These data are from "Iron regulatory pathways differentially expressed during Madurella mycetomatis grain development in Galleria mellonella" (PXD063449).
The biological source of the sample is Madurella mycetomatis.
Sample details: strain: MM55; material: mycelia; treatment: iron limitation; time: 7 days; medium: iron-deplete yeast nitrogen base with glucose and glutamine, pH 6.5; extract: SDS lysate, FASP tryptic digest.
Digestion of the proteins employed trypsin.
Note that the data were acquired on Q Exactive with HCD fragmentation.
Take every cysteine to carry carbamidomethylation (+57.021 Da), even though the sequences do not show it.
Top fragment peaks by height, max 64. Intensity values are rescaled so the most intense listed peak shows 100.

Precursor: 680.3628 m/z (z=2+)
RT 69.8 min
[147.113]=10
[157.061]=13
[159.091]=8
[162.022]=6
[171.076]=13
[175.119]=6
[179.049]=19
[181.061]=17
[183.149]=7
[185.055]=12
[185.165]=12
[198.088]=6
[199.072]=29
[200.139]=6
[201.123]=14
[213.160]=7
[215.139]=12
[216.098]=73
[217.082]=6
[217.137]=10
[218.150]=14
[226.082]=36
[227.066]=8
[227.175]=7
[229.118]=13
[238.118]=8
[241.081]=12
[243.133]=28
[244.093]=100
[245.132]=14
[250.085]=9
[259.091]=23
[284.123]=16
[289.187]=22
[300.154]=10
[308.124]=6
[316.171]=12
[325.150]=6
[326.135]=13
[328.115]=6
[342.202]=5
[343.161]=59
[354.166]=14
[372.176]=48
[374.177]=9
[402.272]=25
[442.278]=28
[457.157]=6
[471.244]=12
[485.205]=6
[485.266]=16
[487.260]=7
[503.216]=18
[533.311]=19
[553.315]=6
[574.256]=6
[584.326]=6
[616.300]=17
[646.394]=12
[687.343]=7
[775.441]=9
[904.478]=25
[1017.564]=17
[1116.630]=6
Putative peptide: NEVIEEIMLAAK, probability 0.99
Modifications: none | Molecular formula: C59H102N14O20S | Explained intensity: 71% | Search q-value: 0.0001 | Observed mass: 1358.711 Da
Matched peaks:
244.093  b2
216.098  a2
343.161  b3
372.176  IEE internal
226.082  b2-H2O
243.133  IE internal
402.272  y4
904.478  y8
259.091  EE internal
289.187  y3
533.311  y5
503.216  EEIM internal
1017.564  y9
218.150  y2
201.123  y2-NH3
245.132  IM internal
354.166  IEE-H2O internal
326.135  b3-NH3
229.118  EV internal
646.394  y6
215.139  IE-CO internal
241.081  EE-H2O internal
471.244  EVIE internal
185.165  VI-CO internal
316.171  MLA internal
217.137  IM-CO internal
147.113  y1
374.177  EIM internal
775.441  y7
227.066  b2-NH3
487.260  EIML internal
213.160  VI internal
325.150  b3-H2O
200.139  y2-H2O
1116.630  y10
342.202  EVI internal